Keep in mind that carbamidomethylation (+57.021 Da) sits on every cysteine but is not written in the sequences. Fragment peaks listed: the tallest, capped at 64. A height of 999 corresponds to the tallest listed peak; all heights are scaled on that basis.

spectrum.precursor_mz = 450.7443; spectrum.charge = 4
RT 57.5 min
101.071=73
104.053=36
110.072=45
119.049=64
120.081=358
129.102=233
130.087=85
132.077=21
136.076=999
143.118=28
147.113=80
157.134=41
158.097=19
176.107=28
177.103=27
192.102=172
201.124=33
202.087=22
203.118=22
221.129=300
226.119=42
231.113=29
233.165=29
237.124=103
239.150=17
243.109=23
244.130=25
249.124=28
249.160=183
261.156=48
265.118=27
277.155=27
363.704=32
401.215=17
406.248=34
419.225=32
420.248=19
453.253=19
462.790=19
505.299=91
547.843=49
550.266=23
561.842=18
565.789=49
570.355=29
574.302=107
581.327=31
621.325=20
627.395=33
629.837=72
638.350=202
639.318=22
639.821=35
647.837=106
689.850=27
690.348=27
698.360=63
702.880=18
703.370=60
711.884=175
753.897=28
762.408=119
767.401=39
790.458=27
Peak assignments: 147.113 (y1 +K), 261.156 (y2 +N), 627.395 (y5 +PRI), 790.458 (y6 +Y), 581.327 (y9++ +QSR), 638.350 (y10++ +N), 711.884 (y11++ +F), 762.408 (y12++ +T), 277.155 (b2 +IY), 639.318 (b5 +TFN), 129.102 (y1-H2O), 130.087 (y1-NH3), 244.130 (y2-NH3), 629.837 (y10-NH3++), 702.880 (y11-H2O++), 703.370 (y11-NH3++), 753.897 (y12-NH3++), 249.160 (a2), 221.129 (internal TF-CO), 231.113 (internal TF-H2O), 237.124 (internal YT-CO), 243.109 (internal NQ), 249.124 (internal TF), 265.118 (internal YT), 101.071 (Q immonium), 120.081 (F immonium), 136.076 (Y immonium)
Interpretation: IYTFNQSRYPRINK
Est. probability: 0.99
Mods: none
Elemental formula: C82H126N24O22
Calculated monoisotopic mass: 1798.9479 Da
Bonds covered: 8 of 13
Observed mass: 1798.948 Da
Order taken from the database: I1-Y2, Q6-R8, P10-I12

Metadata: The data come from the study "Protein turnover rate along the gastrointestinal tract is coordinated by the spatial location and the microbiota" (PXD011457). The biological material was derived from Mus musculus. Recorded for this sample: fraction: SAX fraction pH 11. Protease used: trypsin. Fragmented using HCD.